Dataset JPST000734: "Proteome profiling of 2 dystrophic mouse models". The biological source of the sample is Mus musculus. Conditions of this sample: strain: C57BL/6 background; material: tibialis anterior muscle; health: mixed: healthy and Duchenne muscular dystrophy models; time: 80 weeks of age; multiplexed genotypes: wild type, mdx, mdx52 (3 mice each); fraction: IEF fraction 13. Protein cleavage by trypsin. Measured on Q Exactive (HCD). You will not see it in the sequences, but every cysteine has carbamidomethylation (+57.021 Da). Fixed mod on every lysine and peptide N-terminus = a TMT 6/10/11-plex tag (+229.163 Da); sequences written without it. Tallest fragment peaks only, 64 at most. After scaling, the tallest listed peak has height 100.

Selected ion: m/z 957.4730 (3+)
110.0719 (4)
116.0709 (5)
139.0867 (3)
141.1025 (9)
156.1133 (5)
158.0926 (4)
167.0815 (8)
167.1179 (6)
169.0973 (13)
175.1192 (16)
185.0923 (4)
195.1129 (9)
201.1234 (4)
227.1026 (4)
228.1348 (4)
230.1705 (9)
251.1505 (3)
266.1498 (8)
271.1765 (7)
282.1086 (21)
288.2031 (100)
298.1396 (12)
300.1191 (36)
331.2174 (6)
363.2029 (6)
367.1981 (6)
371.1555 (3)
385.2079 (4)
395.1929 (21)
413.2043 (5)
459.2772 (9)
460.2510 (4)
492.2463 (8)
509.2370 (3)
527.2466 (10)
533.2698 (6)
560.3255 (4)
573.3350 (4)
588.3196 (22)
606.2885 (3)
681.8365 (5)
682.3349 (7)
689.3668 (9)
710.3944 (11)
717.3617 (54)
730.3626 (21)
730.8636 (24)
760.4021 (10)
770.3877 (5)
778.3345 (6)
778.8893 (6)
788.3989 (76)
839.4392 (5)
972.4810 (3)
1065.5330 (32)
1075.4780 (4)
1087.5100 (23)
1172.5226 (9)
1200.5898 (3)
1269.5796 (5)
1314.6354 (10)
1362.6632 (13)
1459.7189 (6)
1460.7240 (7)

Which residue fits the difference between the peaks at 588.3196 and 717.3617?
Between the peaks lies a gap of 129.0421, matching glutamate (E), for which the residue mass is 129.0426.

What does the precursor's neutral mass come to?
2869.397 Da, calculated as (m/z − 1.00728) × 3.

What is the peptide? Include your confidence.
TQEEAPSDLNPPPAEPEEHLGDLR (99%)

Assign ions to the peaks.
* 175.1192 = y1 +R
* 288.2031 = y2 +L
* 460.2510 = y4 +GD
* 573.3350 = y5 +L
* 710.3944 = y6 +H
* 839.4392 = y7 +E
* 1065.5330 = y9 +PE
* 533.2698 = y9++
* 1362.6632 = y12 +PAE
* 681.8365 = y12++
* 1459.7189 = y13 +P
* 730.3626 = y13++
* 778.8893 = y14++ +P
* 331.2174 = b1 +T
* 459.2772 = b2 +Q
* 588.3196 = b3 +E
* 717.3617 = b4 +E
* 788.3989 = b5 +A
* 972.4810 = b7 +PS
* 1087.5100 = b8 +D
* 1200.5898 = b9 +L
* 1314.6354 = b10 +N
* 158.0926 = y1-NH3
* 271.1765 = y2-NH3
* 770.3877 = b5-H2O
* 560.3255 = a3
* 689.3668 = a4
* 760.4021 = a5
* 141.1025 = int. AP-CO
* 167.0815 = int. PS-H2O
* 167.1179 = int. PP-CO
* 169.0973 = int. AP
* 185.0923 = int. PS
* 195.1129 = int. PP
* 227.1026 = int. EP
* 228.1348 = int. LN
* 251.1505 = int. HL
* 266.1498 = int. PPA
* 282.1086 = int. PSD-H2O
* 298.1396 = int. EAP
* 300.1191 = int. PSD
* 363.2029 = int. PPPA
* 371.1555 = int. APSD
* 395.1929 = int. PPAE
* 413.2043 = int. PSDL
* 492.2463 = int. PPPAE
* 509.2370 = int. EEHL
* 527.2466 = int. PSDLN
* 606.2885 = int. PEEHL
* 110.0719 = immonium H
* 230.1705 = tag ion
* 682.3349 = y12++ isotope
* 730.8636 = y13++ isotope
* 1460.7240 = y13 isotope

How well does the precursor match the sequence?
The calculated m/z is 957.4717, so the error is +1.4 ppm.

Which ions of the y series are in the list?
y1, y2, y4, y5, y6, y7, y9, y12, y13 and y14.

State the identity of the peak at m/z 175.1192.
The peak at m/z 175.1192 is y1: the last residue (R), charge 1+.

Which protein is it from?
EH domain-binding protein 1-like protein 1 (Ehbp1l1, Q99MS7), residues 464 to 487.